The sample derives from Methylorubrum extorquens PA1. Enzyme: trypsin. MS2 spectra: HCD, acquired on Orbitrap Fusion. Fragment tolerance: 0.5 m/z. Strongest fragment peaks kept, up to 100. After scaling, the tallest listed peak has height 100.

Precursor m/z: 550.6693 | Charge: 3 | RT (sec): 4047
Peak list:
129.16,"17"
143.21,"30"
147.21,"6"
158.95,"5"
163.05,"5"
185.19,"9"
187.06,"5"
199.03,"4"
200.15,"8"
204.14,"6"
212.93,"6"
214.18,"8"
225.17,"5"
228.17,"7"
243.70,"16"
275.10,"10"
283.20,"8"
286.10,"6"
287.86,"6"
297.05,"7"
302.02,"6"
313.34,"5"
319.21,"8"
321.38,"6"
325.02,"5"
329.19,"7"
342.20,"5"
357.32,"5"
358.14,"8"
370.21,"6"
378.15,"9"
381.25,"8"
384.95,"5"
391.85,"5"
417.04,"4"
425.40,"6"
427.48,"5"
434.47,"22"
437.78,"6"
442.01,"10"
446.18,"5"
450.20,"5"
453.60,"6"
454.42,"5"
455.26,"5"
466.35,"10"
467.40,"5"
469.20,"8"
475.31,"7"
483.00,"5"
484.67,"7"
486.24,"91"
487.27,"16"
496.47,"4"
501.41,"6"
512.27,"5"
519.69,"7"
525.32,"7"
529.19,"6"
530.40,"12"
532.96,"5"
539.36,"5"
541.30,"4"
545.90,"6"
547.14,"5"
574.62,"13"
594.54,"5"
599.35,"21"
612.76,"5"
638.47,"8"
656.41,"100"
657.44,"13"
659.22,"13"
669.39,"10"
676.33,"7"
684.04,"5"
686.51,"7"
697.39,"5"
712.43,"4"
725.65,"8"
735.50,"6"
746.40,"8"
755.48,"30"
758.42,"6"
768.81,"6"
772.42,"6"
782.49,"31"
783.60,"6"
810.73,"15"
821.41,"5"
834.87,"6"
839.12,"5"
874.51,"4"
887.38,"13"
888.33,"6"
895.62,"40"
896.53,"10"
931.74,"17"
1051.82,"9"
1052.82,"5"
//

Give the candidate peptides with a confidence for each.
LKLIADAGLVGLPNAGK (prob. 99%)

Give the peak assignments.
{"y1-H2O": 129.16, "y1": 147.21, "y2": 204.14, "a2": 214.18, "b2-NH3": 225.17, "y5(2+)": 243.70, "y3": 275.10, "y8(2+)": 378.15, "y5": 486.24, "y5 M+1": 487.27, "b5": 539.36, "y6": 599.35, "y7-H2O": 638.47, "y7": 656.41, "y7 M+1": 657.44, "y8": 755.48, "b8": 782.49, "b8 M+1": 783.60, "b9": 895.62, "b9 M+1": 896.53, "b11": 1051.82, "b11 M+1": 1052.82}